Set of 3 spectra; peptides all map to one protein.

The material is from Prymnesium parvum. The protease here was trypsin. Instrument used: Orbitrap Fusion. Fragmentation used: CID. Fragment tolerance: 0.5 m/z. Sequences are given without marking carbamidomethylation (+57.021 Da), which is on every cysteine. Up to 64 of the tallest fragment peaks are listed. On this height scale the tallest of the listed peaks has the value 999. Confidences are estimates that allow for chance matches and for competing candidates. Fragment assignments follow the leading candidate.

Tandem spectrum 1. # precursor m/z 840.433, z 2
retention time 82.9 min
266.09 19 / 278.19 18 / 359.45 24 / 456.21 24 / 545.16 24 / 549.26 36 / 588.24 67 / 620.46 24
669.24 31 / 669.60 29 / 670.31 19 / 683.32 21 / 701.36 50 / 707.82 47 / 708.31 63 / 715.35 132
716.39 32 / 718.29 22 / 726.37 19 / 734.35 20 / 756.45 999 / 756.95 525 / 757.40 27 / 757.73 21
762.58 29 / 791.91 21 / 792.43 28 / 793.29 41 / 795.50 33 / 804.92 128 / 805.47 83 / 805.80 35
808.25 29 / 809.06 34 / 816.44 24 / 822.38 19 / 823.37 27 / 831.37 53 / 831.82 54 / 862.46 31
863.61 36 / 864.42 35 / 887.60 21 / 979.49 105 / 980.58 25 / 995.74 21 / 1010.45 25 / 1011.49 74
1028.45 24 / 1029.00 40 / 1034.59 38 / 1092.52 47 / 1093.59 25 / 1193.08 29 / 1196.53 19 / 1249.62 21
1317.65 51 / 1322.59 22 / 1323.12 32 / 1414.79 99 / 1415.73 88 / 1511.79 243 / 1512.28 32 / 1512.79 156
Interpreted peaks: y2 +MK (278.19), y5 +AAE (549.26), y6 +A (620.46), y10 (1034.59), y13 +PAD (1317.65), y14 +P (1414.79), y15 +P (1511.79), y15(2+) (756.45), y16(2+) +P (804.92), b3 +APP (266.09), y7-H2O (715.35), y8-H2O (816.44), y14 M+1 (1415.73)
Matches:
1. APPPPADVTTIAAAEMK	99%

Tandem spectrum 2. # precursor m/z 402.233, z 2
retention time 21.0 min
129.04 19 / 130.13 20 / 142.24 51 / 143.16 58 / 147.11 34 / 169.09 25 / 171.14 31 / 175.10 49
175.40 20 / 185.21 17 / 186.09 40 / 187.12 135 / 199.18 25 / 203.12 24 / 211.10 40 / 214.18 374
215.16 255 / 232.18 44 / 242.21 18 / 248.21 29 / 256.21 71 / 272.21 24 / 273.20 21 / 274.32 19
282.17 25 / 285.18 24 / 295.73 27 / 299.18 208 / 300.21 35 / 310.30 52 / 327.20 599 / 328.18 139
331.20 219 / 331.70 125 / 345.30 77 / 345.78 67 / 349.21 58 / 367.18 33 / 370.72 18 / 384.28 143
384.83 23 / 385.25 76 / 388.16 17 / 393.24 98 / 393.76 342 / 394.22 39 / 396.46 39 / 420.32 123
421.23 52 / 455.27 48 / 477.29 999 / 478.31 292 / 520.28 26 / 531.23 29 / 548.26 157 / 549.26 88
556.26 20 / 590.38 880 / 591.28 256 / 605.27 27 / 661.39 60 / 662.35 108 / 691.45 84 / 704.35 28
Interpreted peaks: y1 +K (147.11), y2 +T (248.21), y3 +T (349.21), y4 +A (420.32), y5 +G (477.29), y6 +L (590.38), b3 +GGV (214.18), b4 +L (327.20), b5 +G (384.28), b6 +A (455.27), b7 +T (556.26), y1-NH3 (130.13), y3-H2O (331.20), a3 (186.09), p-H2O(2+) (393.24), y5 M+1 (478.31), y6 M+1 (591.28)
Matches:
1. GGVLGATTK	99%

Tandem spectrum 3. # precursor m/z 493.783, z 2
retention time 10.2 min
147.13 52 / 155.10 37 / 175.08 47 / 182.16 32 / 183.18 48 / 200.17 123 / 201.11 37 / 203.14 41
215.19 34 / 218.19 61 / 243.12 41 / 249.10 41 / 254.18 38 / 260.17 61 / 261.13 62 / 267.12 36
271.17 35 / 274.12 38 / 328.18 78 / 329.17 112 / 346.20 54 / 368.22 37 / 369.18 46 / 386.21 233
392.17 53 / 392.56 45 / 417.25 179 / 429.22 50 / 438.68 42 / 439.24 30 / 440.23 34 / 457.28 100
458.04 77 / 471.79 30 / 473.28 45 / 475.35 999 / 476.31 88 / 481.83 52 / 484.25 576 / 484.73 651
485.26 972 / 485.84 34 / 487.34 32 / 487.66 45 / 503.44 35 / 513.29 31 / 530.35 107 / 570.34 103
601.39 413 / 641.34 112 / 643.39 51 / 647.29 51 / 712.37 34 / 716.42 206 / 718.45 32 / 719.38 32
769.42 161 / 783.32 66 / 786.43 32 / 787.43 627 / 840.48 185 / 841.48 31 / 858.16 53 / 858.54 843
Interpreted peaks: y1 +K (147.13), y2 +A (218.19), y3 +Q (346.20), y4 +A (417.25), y5 +I (530.35), y6 +A (601.39), y7 +D (716.42), y8 +A (787.43), y9 +A (858.54), b2 +KA (200.17), b3 +A (271.17), b4 +D (386.21), b5 +A (457.28), b6 +I (570.34), b7 +A (641.34), b8 +Q (769.42), b9 +A (840.48), y3-H2O (328.18), y3-NH3 (329.17), y5-NH3 (513.29), b2-H2O (182.16), b2-NH3 (183.18), b3-NH3 (254.18), b4-H2O (368.22), b4-NH3 (369.18), b5-H2O (439.24), b5-NH3 (440.23), a3 (243.12), p-H2O(2+) (485.26)
Matches:
1. KAADAIAQAK	99%

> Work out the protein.
Calmodulin (AB1Y20_001329, A0AB34KD48).